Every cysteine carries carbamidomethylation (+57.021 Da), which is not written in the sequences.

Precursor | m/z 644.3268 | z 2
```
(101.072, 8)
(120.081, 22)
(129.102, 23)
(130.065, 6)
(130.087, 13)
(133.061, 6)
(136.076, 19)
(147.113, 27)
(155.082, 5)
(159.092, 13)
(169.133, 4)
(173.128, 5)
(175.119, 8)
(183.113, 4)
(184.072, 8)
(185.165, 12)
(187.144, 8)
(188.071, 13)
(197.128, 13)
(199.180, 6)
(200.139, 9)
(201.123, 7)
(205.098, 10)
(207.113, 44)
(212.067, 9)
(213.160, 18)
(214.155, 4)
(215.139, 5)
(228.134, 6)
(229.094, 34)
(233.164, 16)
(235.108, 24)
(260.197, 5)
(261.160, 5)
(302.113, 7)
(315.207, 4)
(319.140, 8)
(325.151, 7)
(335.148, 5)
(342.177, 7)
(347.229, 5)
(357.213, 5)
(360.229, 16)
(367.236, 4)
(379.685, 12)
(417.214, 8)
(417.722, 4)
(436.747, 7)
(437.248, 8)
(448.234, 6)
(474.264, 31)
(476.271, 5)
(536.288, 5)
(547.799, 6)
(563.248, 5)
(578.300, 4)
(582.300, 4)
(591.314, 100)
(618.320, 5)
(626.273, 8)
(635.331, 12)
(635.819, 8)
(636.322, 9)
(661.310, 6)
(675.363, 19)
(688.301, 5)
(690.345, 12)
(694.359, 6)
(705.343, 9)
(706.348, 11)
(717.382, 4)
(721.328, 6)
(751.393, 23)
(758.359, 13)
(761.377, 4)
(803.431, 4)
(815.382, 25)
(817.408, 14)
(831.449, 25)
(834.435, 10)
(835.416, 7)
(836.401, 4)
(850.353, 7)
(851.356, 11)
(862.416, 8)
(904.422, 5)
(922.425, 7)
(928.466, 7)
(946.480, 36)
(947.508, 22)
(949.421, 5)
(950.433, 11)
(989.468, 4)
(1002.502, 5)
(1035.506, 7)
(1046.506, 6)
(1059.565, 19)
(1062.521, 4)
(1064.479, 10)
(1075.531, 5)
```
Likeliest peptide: NNLDGVNILCR
Certainty: 0.99
Modifications: only the fixed ones; Chemical formula: C52H90N18O18S; Error: -0.8 ppm; Explained intensity: 19%; Source protein: Anaphase-promoting complex subunit CDC16 (CDC16, P09798); Neutral mass: 1286.639 Da; Order not shown by the fragments: G5-V6, N7-I8
Assignments: 175.119 (y1), 212.067 (b2-NH3), 229.094 (b2), 325.151 (b3-NH3), 335.148 (y2), 342.177 (b3), 448.234 (y3), 578.300 (y10-H2O(2+)), 635.331 (p-H2O(2+)), 635.819 (p-NH3(2+)), 636.322 (p-NH3(2+) M+1), 675.363 (y5), 831.449 (y7), 928.466 (y8-H2O), 946.480 (y8), 1059.565 (y9)

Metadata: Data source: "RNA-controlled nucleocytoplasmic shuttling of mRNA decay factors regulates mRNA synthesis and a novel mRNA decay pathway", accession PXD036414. Origin (species): Saccharomyces cerevisiae. Experimental condition: treatment: anti-FLAG pull-down (bait Xrn1-FLAG); extract: SDS-PAGE in-gel tryptic digest. For digestion, trypsin was used. Instrument and fragmentation method: Q Exactive, HCD.